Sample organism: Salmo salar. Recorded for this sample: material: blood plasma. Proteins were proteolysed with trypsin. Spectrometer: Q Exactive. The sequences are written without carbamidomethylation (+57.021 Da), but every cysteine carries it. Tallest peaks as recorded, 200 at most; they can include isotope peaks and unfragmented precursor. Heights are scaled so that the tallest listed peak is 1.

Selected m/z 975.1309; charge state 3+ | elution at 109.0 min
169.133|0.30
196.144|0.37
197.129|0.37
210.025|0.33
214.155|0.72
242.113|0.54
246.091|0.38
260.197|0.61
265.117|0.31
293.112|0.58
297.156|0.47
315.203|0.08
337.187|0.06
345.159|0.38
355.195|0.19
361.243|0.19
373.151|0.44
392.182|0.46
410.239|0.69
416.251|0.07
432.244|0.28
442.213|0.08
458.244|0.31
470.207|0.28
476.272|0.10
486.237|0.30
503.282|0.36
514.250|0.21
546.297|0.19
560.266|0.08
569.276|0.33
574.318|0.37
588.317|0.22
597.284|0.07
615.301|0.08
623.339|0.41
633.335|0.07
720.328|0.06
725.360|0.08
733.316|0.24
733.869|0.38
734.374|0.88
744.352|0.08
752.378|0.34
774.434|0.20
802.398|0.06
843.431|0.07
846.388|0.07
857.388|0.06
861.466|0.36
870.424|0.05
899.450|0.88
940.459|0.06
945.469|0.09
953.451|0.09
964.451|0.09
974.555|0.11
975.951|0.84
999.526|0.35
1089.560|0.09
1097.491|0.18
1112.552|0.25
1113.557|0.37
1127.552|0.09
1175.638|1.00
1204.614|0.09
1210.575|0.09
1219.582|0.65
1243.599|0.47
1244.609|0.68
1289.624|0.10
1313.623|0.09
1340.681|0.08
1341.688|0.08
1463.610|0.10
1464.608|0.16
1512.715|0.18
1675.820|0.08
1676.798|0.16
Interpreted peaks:
| m/z | ion |
|---|---|
| 260.197 | y2 |
| 432.244 | y4 |
| 503.282 | y5 |
| 574.318 | y6 |
| 774.434 | y8 |
| 861.466 | y9 |
| 1340.681 | y13 |
| 1512.715 | y15 |
| 355.195 | b4 |
| 486.237 | b5 |
| 953.451 | y18-18(2+) |
| 337.187 | b4-18 |
| 458.244 | a5 |
| 1341.688 | y13 iso1 |
Candidates, best first:
1. LPSGMPSSLETFYGDHNDISSIAAGDLK picked at isotope +1, 60%
2. LPSGMPSSLETFYGDHN[+0.9840]DISSIAAGDLK, 15%
Either deamidation, or the instrument picked a heavier isotope.
Neutral mass: 2922.371 Da (M+1 peak)